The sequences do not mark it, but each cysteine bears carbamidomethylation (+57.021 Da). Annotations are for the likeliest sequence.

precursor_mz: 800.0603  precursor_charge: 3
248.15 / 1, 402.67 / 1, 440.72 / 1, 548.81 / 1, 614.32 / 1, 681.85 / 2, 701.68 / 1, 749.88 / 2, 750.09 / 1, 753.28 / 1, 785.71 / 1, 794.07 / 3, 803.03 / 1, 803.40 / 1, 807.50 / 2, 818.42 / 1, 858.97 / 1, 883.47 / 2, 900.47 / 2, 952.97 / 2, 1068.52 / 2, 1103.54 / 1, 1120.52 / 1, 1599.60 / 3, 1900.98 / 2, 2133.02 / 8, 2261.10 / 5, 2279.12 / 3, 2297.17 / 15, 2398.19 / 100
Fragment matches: b2-H2O at 248.15; b8 at 900.47; y10 at 1120.52; y19 at 2133.02; y20 at 2261.10
Peptide candidates:
#1 HKGSFETIHIQDSTGHEFATR [possible]
Observed mass: 2397.159 Da

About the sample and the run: Source organism: Arabidopsis thaliana. Sample details: material: seedlings; time: 10 days; extract: anti-GFP immunoprecipitation. Cleavage enzyme: trypsin. Instrument = timsTOF Pro; fragmentation = CID.